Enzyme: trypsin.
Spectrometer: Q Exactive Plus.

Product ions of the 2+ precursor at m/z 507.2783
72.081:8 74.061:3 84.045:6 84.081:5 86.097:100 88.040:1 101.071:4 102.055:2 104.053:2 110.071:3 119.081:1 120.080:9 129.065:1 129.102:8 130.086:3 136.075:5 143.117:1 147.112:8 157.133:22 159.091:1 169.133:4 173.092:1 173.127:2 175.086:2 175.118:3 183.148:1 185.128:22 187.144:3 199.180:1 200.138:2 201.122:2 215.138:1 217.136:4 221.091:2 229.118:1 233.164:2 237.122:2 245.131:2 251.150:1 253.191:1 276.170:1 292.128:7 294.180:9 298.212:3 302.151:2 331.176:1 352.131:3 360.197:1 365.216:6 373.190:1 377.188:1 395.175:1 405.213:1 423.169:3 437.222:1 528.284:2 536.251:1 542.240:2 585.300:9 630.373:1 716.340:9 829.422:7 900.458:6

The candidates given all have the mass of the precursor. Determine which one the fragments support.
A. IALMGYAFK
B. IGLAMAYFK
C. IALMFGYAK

Answer: A

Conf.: very strong
Matched peaks:
mz,ion
84.081,Imm-K-NH3
86.097,Imm-L/I
104.053,Imm-M
120.080,Imm-F
129.102,y1-H2O
130.086,y1-NH3
136.075,Imm-Y
147.112,y1
157.133,a2
185.128,b2
217.136,internal LM-CO
221.091,internal GY
245.131,internal LM
276.170,y2-H2O
292.128,internal GYA
294.180,y2
298.212,b3
302.151,internal LMG
352.131,internal MGY
365.216,y3
373.190,internal ALMG
423.169,internal MGYA
528.284,y4
585.300,y5
716.340,y6
829.422,y7
900.458,y8